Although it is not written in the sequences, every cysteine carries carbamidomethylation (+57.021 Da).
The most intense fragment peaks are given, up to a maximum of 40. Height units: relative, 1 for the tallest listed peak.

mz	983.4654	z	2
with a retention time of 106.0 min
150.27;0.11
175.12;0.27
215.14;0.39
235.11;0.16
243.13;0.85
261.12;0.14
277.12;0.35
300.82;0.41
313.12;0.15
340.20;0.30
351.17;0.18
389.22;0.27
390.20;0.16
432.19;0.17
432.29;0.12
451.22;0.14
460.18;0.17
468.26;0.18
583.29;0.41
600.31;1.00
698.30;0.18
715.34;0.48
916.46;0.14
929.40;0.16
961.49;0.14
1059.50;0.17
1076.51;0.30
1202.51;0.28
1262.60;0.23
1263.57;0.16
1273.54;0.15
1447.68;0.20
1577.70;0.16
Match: IEFEGQSVDFVDPNKQN (99%)
Mods: none | Backbone bonds with an ion: 10 of 16 | Protein: Carbamoyl-phosphate synthase [ammonia], mitochondrial (Cps1, P07756) | Taxon: Rattus norvegicus | Measured neutral mass: 1964.916 Da | Cleavage: one end was not made by the enzyme | Residues whose order the peaks leave open: I1-E2, G5-Q6, S7-V8, F10-V11, P13-N14, Q16-N17
Ion assignments: y(5) = 600.31 | b(2) = 243.13 | y(6) = 715.34 | y(5)-NH3 = 583.29 | a(2) = 215.14 | internal EF = 277.12 | y(9) = 1076.51 | internal PNK = 340.20 | y(3) = 389.22 | y(11) = 1262.60 | y(13) = 1447.68 | y(6)-NH3 = 698.30 | internal PNKQ = 468.26 | y(9)-NH3 = 1059.50 | b(14) = 1577.70 | b(3) = 390.20 | y(8) = 961.49 | y(2) = 261.12

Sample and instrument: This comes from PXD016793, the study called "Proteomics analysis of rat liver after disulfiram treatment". The biological material was derived from Rattus norvegicus. Sample conditions: strain: Sprague-Dawley; material: liver; treatment: disulfiram; dose: 100 mg/kg body weight; medium: standard diet; time: 12 weeks. The peptides come from proteins digested with trypsin. Spectra from Q Exactive, fragmentation method HCD.